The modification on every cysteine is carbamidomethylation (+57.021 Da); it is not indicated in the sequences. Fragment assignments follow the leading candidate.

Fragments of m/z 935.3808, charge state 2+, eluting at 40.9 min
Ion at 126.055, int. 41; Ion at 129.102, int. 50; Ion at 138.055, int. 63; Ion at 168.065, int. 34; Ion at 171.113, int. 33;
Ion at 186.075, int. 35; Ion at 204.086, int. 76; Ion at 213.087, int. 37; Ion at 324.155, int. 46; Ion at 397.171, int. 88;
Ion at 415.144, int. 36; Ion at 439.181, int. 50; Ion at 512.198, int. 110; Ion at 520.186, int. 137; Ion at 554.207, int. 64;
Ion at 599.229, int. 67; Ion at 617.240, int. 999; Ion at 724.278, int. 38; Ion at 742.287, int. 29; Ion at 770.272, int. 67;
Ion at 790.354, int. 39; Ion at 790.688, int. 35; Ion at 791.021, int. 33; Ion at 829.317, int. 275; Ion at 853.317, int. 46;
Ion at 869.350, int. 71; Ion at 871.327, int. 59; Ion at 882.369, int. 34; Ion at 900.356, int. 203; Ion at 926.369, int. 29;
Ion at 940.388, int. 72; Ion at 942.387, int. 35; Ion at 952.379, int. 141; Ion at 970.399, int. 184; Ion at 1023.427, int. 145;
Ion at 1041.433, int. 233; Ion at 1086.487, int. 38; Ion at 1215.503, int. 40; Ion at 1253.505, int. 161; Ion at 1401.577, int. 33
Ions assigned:
520.19,y5
617.24,y6 +P
829.32,y8 +PD
900.36,y9 +A
1215.50,y12 +SEV
742.29,b7
871.33,b8 +E
970.40,b9 +V
1041.43,b10 +A
1253.51,b12 +PD
599.23,y6-H2O
724.28,b7-H2O
853.32,b8-H2O
952.38,b9-H2O
1023.43,b10-H2O
171.11,a2
926.37,p-H2O++
213.09,internal PD
324.16,internal PPE
397.17,internal DPPS
415.14,internal PSDD
439.18,internal PPED
512.20,internal PPSDD
554.21,internal PPEDD
Rank 1: TPPEDDSEVAPDPPSDDS (0.90)
Elemental formula: C76H112N18O37
Theoretical neutral mass: 1868.7436 Da
Bonds covered: 7 of 17
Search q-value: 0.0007
Source protein: Bile salt-activated lipase (Cel, Q64285)
Protein positions: 560-577
Residues the ladder does not order: T1-D6, P11-D12, P14-S18

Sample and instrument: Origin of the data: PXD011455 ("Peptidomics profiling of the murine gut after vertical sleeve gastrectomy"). The sample was sourced from Mus musculus. Conditions of this sample: extract: 80% acetonitrile supernatant, HLB solid phase extraction, reduced and alkylated peptides. The experiment did not involve protease digestion of the sample. Tandem mass spectra were obtained on Q Exactive.